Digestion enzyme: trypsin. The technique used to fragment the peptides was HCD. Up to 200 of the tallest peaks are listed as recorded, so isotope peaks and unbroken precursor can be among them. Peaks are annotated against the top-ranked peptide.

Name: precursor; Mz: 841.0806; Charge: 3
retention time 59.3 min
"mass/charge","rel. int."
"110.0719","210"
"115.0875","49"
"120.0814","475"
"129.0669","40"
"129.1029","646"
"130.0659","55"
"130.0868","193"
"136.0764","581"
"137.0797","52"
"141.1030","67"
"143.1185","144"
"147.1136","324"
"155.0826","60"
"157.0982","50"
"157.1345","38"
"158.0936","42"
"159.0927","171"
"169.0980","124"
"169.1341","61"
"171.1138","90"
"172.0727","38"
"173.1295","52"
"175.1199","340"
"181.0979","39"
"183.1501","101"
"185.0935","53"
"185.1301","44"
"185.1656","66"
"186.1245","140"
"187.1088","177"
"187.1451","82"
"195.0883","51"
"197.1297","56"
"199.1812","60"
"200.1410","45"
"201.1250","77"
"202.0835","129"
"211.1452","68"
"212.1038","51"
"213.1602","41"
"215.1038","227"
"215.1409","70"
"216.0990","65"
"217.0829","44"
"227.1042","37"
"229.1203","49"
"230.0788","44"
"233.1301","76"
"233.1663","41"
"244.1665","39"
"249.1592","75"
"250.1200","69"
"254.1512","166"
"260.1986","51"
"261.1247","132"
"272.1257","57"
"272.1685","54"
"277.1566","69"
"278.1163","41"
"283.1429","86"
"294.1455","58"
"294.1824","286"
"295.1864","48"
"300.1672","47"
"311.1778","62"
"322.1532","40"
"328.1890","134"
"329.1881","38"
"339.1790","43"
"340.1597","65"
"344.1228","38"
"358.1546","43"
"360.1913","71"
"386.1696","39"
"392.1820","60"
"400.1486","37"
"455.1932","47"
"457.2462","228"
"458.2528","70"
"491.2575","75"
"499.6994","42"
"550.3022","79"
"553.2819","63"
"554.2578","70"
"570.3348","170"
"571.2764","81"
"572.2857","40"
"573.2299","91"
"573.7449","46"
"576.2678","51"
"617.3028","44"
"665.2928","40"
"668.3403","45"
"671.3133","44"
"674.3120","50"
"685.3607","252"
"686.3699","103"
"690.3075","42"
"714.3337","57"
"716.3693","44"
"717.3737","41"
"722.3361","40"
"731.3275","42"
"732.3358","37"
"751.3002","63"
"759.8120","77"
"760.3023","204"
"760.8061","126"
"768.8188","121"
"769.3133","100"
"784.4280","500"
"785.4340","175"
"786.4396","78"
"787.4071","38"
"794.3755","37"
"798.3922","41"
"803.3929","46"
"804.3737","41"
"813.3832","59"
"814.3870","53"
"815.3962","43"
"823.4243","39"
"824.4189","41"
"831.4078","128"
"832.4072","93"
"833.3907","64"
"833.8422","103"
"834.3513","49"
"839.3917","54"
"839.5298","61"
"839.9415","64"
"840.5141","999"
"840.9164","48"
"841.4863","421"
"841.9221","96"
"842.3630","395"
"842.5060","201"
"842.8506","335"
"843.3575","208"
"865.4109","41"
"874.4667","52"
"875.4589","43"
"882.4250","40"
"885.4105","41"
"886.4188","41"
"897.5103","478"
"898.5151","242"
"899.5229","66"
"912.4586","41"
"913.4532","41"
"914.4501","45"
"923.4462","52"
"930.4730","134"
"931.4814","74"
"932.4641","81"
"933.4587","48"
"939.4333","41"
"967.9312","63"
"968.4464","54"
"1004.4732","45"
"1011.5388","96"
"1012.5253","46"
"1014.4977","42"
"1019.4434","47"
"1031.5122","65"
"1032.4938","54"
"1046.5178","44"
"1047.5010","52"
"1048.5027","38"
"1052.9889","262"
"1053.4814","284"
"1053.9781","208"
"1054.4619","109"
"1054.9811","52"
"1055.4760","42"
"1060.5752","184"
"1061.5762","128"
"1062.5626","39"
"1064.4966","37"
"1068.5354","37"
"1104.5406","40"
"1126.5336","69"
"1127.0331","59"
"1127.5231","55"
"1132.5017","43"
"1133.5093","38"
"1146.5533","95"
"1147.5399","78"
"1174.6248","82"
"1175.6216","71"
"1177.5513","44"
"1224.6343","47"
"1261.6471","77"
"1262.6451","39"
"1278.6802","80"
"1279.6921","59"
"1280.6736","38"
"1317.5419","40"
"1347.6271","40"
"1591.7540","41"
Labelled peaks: y1 +K 147.11, y2 +F 294.18, y3 +Y 457.25, y4 +L 570.33, y5 +D 685.36, y6 +V 784.43, y7 +I 897.51, y8 +Y 1060.58, y9 +N 1174.62, y10 +S 1261.65, y13 +TDN 1591.75, y18++ 1068.54, b2 +VD 215.10, b3 +G 272.13, b4 +N 386.17, b7 +GKP 668.34, b8 +Y 831.41, b9 +V 930.47, b10 +T 1031.51, b11 +D 1146.55, b13 +NS 1347.63, b13++ 674.31, b14++ +N 731.33, y1-H2O 129.10, y1-NH3 130.09, y2-NH3 277.16, b6-H2O 553.28, b6-NH3 554.26, b8-H2O 813.38, b9-H2O 912.46, b9-NH3 913.45, b10-NH3 1014.50, b14-H2O++ 722.34, a2 187.11, internal GN 172.07, internal VT-CO 173.13, internal IV-CO 185.17, internal GK 186.12, internal VT 201.13, internal NS 202.08, internal IV 213.16, internal TD 217.08, internal DL 229.12, internal DN 230.08, internal PY-CO 233.13, internal NY-CO 250.12, internal PY 261.12, internal NY 278.12, internal NGK 300.17, internal IVD 328.19, internal DGNG 344.12, internal PYV 360.19, internal DLY 392.18, internal PYVTD 576.27, imm F 120.08, imm Y 136.08, imm Y 13C 137.08, y2 13C 295.19, y3 13C 458.25, y5 13C 686.37, y6 13C 785.43, y6 13C2 786.44, b8-H2O 13C 814.39, b8-H2O 13C2 815.40, b8 13C 832.41, y7 13C 898.52, y7 13C2 899.52, b9-NH3 13C 914.45, b9 13C 931.48, y8 13C 1061.58, y9 13C 1175.62, y10 13C 1262.65
Best match: VDGNGKPYVTDNSNYIVDLYFK, probability 99%
Formula: C115H169N27O37
Precursor mass error: +1.1 ppm
Bond coverage: 18 of 21
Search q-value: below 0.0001
Observed mass: 2520.220 Da
Residues whose order the peaks leave open: V1-D2, G5-P7